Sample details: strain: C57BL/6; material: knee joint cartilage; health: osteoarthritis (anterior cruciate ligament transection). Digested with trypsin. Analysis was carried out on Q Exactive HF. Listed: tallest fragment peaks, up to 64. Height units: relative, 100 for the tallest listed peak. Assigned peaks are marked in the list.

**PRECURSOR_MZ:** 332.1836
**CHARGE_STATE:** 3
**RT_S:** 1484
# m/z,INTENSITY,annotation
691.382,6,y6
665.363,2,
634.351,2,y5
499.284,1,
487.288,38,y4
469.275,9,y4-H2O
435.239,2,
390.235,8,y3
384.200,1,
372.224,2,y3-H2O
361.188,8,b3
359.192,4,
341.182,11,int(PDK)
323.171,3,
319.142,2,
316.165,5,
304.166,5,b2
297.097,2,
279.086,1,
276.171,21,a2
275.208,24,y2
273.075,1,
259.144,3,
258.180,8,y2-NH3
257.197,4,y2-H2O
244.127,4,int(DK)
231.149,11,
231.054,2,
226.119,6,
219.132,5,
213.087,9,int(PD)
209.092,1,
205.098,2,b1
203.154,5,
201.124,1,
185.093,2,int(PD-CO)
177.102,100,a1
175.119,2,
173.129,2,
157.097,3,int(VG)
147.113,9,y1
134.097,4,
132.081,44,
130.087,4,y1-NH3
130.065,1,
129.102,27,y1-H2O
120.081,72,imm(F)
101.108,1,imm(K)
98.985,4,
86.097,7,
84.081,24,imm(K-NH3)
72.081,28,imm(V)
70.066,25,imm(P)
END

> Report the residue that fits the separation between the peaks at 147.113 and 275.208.
That is a gap of 128.095, so it matches lysine (K) (residue mass 128.095).

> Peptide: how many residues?
Residues: 8.

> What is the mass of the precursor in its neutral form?
Taking the proton mass 1.00728 off the m/z and then multiplying by 3 gives 993.529 Da.

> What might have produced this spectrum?
[+57.0215]-FVGFPDKK
Conf.: 90%

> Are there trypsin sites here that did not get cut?
n = 1; after K7.

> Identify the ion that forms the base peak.
At m/z 177.102: a1, corresponding to the first residue (F), charge 1+, minus CO.

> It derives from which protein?
Hyaluronan and proteoglycan link protein 1 (Hapln1, Q9QUP5), residues 336 to 343.